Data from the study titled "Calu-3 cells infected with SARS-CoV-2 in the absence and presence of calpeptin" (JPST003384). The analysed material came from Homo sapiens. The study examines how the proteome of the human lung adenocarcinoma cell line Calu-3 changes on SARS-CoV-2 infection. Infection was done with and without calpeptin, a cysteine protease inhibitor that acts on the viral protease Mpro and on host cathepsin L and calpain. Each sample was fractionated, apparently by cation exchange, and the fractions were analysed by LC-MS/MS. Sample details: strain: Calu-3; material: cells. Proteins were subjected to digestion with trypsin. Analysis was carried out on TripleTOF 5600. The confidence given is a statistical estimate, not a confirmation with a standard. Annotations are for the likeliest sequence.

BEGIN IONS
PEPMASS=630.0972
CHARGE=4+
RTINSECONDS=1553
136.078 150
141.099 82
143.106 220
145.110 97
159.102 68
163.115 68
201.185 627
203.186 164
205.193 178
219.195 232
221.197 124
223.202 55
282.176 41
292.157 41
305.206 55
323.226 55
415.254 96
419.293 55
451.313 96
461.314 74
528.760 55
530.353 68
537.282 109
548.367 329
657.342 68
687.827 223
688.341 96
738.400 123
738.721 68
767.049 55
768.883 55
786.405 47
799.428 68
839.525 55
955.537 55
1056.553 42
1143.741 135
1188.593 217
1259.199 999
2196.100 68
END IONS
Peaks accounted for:
y2	548.367
b9++	687.827
b7	1188.593
imm(Y)	136.078
y4	1143.741
b6++	537.282
y1	451.313
b4++	415.254
b1	461.314
b11+++	657.342
b6-NH3	1056.553
Proposed peptides:
#1 (itraq8)-RPRDEDDADYK(itraq8)PK(itraq8), 90%
Molecular formula: C88[13C]21H177N30[15N]3O34
Calculated mass: 2516.3751 Da
Precursor mass error: -6.1 ppm
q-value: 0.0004
Protein match: DNA topoisomerase 1 (TOP1, P11387)
Location: 138-150
Order taken from the database: P2-D4, E5-D6, A8-D9, Y10-K11